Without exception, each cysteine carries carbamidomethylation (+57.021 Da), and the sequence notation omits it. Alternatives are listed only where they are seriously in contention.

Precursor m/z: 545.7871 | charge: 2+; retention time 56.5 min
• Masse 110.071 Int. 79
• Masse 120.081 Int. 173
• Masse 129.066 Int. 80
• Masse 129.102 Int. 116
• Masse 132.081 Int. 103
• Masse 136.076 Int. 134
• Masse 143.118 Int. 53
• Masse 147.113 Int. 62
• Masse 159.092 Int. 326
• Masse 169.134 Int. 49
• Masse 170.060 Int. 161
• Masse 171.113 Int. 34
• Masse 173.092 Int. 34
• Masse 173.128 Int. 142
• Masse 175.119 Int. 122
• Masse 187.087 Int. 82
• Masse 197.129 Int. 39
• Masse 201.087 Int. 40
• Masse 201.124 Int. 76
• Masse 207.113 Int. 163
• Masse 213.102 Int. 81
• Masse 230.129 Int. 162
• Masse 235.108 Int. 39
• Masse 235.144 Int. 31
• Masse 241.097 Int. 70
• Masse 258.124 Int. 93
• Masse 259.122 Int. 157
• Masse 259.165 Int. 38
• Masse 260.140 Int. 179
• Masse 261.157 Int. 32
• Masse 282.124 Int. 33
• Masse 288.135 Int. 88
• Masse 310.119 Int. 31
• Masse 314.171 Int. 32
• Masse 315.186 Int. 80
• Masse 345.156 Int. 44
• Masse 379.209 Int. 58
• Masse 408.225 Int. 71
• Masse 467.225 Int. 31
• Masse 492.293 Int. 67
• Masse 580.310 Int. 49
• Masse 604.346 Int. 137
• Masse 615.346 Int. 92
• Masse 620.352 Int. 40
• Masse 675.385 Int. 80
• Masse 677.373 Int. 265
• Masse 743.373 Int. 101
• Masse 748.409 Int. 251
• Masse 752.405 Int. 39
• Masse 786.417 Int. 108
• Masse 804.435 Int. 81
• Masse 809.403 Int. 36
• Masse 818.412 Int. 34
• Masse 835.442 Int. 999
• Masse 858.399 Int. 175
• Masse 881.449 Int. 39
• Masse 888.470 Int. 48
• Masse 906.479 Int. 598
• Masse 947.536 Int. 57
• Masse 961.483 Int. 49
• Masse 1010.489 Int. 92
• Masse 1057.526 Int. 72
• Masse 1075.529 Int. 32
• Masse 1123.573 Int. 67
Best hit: TWQAPVFNK 90%
Mods: none
Molecular formula: C52H75N13O13
Calculated mass: 1089.5607 Da
Error: -1.0 ppm
Share of listed intensity explained: 20%
Bond coverage: 6 of 8
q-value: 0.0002
Order taken from the database: T1-W2, P5-V6
Identified fragments:
mz,ion
159.092,imm W
260.140,a(2)+
120.081,imm F
604.346,y(5)+
129.102,y(1)-H2O+
786.417,y(7)-NH3+
288.135,b(2)+
675.385,y(6)+
408.225,y(3)+
147.113,y(1)+
261.157,y(2)+

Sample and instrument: enzyme=trypsin. Analysis was carried out on Orbitrap Exploris 480.